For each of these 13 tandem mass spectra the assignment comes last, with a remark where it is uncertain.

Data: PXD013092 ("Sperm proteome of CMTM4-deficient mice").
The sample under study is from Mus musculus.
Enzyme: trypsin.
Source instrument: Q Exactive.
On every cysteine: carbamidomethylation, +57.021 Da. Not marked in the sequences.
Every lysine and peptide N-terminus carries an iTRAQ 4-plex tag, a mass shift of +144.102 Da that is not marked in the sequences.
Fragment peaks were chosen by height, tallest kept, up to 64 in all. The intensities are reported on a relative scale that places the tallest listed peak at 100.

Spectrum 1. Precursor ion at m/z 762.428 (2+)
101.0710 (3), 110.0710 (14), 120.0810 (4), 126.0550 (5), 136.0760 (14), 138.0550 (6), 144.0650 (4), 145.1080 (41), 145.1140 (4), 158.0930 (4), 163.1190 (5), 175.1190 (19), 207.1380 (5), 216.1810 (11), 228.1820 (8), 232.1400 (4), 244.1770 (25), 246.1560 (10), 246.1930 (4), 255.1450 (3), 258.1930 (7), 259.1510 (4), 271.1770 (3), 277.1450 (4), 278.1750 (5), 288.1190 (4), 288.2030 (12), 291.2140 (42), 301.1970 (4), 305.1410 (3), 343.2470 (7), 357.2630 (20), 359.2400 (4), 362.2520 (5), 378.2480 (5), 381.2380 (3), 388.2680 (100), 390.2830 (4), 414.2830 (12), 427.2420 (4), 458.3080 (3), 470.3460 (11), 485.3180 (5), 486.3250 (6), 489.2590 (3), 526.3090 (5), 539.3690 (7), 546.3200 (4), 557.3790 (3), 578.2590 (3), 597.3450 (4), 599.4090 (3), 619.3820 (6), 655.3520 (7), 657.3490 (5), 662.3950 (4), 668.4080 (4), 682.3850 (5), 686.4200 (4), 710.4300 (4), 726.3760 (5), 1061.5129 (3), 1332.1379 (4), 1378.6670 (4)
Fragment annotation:
136.0760,Y immonium
145.1080,whole tag
216.1810,a1+
244.1770,b1+
288.1190,internal-SEA
291.2140,y1+
357.2630,b2+
388.2680,y2+
470.3460,b3+
539.3690,b4-H2O+
557.3790,b4+
668.4080,b5-H2O+
686.4200,b5+
Candidate peptides:
1. VILSEAYTDPK (confidence 0.70)
2. none of these (confidence 0.30)

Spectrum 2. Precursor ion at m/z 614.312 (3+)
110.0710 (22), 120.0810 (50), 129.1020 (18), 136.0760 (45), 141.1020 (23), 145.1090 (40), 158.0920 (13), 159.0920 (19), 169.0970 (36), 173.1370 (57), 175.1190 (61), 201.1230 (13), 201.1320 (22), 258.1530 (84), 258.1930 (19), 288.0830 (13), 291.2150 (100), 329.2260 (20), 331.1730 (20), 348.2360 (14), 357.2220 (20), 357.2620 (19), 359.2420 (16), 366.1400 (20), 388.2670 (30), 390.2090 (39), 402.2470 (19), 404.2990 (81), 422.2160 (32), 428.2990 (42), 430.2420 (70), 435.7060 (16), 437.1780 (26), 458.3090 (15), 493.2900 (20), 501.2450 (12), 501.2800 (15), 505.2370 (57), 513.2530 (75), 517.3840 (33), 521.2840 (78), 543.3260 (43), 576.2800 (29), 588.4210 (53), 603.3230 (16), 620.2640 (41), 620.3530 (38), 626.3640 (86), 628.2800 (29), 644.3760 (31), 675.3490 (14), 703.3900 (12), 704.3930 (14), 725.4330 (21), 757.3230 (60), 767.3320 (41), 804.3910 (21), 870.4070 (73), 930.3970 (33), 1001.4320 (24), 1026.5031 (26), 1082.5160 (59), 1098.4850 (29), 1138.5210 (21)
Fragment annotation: none
Candidate peptides: unassigned

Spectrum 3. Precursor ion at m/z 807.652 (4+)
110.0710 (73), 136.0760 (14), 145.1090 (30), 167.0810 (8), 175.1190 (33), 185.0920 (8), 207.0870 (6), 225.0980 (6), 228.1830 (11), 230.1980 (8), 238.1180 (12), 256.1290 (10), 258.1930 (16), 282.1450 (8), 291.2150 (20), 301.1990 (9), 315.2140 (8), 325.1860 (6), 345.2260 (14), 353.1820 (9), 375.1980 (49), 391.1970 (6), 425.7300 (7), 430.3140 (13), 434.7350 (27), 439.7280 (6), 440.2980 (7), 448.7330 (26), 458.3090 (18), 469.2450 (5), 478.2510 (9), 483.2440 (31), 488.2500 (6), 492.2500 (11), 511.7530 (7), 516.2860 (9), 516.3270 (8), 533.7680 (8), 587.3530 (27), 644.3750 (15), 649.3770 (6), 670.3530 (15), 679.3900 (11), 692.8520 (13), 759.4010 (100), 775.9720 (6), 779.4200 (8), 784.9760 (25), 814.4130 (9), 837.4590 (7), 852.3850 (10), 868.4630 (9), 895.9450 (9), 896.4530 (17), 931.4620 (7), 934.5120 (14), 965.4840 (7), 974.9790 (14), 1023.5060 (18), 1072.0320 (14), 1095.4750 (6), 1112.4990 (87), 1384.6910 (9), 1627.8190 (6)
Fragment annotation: none
Candidate peptides: no confident match

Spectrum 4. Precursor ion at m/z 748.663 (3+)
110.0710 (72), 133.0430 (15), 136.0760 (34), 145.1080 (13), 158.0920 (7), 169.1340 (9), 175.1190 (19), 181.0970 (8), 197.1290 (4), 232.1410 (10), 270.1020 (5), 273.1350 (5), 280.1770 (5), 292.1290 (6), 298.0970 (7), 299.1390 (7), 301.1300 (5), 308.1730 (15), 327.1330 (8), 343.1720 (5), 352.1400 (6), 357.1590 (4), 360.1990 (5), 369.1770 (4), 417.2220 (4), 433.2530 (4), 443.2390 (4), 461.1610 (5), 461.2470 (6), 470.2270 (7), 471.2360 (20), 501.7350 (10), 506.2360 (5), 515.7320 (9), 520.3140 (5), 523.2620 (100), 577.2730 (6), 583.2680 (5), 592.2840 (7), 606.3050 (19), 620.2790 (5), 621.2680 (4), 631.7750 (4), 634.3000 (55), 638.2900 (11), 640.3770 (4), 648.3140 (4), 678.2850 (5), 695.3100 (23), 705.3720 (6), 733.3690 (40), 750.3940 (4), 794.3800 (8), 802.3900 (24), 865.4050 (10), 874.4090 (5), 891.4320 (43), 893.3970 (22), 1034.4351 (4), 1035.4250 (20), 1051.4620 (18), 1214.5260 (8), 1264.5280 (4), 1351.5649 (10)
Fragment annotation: none
Candidate peptides: unidentified

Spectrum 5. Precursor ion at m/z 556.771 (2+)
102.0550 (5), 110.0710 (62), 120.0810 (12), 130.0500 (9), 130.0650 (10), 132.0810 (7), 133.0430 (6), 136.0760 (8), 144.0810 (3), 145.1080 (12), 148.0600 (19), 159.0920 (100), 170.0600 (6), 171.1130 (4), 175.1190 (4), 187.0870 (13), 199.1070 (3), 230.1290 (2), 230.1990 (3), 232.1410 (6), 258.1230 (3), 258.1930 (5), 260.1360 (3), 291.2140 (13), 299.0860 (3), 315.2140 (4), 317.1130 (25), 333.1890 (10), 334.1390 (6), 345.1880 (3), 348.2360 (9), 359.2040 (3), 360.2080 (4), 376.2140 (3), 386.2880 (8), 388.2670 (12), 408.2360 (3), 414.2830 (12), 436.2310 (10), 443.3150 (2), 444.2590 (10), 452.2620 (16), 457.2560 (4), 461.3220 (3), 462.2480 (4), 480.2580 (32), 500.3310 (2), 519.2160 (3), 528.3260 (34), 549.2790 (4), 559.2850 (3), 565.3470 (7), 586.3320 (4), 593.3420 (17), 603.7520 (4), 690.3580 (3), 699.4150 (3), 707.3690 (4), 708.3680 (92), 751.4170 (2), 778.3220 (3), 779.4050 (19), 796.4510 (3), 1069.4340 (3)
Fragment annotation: none
Candidate peptides: none found

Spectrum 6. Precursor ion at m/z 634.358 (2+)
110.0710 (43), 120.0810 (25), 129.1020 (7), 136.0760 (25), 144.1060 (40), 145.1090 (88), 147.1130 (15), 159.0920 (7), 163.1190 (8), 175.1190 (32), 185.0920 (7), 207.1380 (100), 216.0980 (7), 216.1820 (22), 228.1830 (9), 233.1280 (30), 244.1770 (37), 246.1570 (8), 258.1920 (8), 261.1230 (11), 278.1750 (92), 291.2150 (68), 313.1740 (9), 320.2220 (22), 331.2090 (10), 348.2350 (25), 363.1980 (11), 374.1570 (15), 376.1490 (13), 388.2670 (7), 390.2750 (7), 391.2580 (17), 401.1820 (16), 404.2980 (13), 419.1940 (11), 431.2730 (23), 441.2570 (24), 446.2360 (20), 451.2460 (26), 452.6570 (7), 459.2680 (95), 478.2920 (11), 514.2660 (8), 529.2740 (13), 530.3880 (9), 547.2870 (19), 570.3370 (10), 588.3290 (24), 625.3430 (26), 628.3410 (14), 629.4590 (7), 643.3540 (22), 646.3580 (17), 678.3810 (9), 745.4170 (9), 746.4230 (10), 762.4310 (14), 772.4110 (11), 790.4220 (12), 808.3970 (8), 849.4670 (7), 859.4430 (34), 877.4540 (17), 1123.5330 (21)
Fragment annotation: none
Candidate peptides: no confident match

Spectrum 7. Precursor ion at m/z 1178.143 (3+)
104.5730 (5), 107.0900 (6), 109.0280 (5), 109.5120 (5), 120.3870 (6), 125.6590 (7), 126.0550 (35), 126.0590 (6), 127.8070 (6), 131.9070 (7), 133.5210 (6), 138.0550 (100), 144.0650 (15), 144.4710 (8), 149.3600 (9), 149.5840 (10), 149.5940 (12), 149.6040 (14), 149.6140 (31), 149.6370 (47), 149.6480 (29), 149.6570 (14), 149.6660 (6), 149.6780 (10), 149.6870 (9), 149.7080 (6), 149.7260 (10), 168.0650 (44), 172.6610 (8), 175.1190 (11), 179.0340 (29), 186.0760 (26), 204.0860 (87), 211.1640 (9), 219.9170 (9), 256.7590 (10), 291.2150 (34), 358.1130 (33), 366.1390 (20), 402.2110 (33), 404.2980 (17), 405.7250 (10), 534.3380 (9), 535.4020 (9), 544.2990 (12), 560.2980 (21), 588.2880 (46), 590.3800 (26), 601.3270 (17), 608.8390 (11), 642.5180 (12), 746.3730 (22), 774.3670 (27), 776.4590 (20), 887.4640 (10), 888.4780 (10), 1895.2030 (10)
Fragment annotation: none
Candidate peptides: no peptide assigned

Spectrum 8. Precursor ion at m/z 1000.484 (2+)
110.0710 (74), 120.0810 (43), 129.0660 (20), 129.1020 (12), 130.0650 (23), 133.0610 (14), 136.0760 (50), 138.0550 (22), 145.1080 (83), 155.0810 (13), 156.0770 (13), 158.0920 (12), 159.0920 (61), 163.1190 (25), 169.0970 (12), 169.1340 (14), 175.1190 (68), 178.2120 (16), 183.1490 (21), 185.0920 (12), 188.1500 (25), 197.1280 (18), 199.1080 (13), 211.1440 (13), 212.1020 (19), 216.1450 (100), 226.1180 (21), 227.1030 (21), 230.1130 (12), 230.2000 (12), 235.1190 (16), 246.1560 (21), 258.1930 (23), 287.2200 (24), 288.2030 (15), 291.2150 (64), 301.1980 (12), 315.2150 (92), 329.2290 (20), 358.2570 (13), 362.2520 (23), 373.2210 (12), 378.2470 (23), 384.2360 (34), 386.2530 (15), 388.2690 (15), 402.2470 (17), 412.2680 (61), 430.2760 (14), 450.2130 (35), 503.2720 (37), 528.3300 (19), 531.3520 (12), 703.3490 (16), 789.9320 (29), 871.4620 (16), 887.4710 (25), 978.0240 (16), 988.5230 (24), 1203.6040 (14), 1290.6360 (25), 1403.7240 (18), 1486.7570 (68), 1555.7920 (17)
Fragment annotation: none
Candidate peptides: no peptide assigned

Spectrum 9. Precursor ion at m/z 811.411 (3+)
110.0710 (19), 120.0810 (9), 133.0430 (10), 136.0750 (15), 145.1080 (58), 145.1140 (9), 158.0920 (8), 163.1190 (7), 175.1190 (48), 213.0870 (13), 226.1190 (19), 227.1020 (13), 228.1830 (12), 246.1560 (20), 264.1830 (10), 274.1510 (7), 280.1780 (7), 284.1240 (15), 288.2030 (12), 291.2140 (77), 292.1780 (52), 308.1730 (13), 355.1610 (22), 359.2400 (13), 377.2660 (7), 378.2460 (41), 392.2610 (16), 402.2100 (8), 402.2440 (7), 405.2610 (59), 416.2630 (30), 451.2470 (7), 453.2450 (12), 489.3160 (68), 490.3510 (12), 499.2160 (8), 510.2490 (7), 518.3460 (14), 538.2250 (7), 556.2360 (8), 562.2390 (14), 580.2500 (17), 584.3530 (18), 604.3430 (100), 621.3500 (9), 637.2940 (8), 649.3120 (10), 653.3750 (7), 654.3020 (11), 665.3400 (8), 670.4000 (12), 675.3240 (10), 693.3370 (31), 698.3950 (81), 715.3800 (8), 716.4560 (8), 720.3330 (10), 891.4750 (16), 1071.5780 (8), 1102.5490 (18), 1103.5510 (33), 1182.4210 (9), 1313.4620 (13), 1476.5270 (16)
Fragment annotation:
133.0430,C(cam) immonium
145.1080,whole tag
284.1240,internal-PEG
291.2140,y1+
355.1610,internal-PQE
392.2610,y2+
489.3160,y3+
556.2360,internal-PEGANS
562.2390,b4-H2O+
580.2500,b4+
604.3430,y4+
665.3400,a5+
675.3240,b5-H2O+
693.3370,b5+
1071.5780,y8+
Candidate peptides:
1. SSCTLPEGANSLPQEIDPTK (confidence 0.90)

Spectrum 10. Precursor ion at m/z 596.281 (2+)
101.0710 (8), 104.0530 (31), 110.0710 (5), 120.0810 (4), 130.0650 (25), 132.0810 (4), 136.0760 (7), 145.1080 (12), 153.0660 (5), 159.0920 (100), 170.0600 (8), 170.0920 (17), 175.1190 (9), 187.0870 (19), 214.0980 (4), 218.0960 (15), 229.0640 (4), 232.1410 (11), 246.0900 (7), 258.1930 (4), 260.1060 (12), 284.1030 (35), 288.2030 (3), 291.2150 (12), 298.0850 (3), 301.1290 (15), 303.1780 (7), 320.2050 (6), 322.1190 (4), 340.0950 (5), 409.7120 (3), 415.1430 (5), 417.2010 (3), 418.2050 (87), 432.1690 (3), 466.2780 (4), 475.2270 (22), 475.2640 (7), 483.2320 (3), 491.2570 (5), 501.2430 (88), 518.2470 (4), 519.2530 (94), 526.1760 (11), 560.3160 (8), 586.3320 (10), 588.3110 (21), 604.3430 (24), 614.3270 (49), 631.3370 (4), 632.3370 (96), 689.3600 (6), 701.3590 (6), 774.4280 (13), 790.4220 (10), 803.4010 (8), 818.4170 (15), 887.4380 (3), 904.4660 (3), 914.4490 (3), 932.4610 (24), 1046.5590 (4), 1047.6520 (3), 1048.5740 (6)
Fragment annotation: none
Candidate peptides: no confident match

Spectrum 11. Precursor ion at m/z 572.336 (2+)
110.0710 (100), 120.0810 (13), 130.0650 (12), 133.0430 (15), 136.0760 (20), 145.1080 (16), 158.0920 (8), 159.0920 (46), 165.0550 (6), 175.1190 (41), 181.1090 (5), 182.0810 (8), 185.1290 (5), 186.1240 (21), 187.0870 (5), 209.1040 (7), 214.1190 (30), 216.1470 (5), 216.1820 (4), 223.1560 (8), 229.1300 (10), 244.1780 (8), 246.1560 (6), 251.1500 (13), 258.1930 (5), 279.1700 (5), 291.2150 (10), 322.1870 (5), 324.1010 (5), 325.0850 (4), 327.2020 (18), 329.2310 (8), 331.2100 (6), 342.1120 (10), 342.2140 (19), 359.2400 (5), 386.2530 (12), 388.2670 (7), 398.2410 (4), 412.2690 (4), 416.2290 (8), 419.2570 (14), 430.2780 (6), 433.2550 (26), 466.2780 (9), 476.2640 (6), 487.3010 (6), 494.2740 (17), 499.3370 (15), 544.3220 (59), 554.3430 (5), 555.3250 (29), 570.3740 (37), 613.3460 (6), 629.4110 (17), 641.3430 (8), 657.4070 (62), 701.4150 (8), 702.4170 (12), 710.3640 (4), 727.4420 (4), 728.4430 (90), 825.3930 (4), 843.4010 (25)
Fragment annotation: none
Candidate peptides: unknown

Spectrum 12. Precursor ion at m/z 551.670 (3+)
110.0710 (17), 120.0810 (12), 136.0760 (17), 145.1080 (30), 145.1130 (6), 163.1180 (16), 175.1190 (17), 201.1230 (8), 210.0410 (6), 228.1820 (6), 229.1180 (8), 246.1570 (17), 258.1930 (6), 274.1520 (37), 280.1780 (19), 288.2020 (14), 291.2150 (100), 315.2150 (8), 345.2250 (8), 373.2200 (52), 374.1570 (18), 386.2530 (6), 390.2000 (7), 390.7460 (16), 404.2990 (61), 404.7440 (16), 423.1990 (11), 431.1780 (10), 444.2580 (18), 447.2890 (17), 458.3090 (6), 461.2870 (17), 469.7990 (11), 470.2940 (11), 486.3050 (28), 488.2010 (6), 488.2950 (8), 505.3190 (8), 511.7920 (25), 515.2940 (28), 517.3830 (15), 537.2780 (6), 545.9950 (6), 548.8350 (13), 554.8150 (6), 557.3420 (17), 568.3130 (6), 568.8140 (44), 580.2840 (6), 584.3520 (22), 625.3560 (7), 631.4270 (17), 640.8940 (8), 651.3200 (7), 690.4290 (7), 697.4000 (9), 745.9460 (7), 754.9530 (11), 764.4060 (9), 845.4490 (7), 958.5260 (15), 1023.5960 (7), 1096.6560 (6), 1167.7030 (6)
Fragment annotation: none
Candidate peptides: unidentified

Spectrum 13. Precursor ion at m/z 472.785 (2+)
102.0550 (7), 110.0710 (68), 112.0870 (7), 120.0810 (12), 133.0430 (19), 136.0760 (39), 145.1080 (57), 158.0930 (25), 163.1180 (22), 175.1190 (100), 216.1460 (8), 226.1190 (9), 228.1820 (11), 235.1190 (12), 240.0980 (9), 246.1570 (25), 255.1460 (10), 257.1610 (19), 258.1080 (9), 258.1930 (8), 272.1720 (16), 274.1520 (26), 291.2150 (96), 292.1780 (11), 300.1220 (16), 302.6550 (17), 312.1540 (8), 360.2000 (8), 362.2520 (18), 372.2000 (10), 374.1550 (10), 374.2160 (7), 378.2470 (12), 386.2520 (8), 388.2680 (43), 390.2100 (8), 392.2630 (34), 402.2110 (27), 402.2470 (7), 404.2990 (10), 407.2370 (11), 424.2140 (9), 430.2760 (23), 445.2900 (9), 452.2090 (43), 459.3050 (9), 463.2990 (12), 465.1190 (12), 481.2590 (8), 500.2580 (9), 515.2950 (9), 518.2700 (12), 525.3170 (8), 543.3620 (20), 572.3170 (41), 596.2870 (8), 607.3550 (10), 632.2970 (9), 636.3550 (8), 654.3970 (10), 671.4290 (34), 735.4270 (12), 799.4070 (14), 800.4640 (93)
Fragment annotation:
102.0550,E immonium
112.0870,R-NH3 immonium
145.1080,whole tag
158.0930,y1-NH3+
175.1190,y1+
246.1570,a1+
257.1610,y2-NH3+
274.1520,b1+
374.2160,a2+
402.2110,b2+
430.2760,y4+
515.2950,b3+
543.3620,y5+
572.3170,b4+
654.3970,y6-NH3+
Candidate peptides:
1. EQIGVVR (confidence 0.60)
2. none of these (confidence 0.40)